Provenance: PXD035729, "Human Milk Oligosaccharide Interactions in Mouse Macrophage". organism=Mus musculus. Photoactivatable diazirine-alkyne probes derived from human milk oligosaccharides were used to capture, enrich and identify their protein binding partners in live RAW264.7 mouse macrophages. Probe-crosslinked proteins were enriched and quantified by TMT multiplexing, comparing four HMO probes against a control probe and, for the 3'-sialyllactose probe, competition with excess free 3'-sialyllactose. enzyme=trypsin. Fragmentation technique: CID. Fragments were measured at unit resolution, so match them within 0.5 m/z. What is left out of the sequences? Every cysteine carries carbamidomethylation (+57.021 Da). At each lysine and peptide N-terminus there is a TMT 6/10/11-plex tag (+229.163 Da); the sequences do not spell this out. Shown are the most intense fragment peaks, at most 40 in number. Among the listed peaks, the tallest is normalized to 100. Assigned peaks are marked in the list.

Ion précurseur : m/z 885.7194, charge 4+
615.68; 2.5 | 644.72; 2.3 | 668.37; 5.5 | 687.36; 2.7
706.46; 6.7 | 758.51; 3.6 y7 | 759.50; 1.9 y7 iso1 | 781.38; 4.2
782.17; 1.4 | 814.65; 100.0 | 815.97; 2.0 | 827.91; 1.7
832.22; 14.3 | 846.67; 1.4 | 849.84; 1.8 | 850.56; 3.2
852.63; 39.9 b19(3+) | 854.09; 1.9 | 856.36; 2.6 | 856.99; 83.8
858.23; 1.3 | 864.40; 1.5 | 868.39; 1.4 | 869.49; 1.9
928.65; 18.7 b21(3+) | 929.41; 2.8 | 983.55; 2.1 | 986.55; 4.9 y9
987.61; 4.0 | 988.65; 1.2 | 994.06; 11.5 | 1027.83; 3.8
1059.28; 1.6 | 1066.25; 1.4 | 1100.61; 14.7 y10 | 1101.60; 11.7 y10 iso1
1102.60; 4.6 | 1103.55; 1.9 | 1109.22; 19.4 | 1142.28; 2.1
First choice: KKPSEGEEEAASAGGPQVNPMPVTDEVV
Assignment confidence: strong
Modifications: only the fixed ones
Chemical formula: C144[13C]12H254N35[15N]3O52S
Calculated mass: 3538.8434 Da
Share of listed intensity explained: 24%
Source protein: Cytochrome b-245 light chain (Cyba, Q61462)
Protein's organism: Mus musculus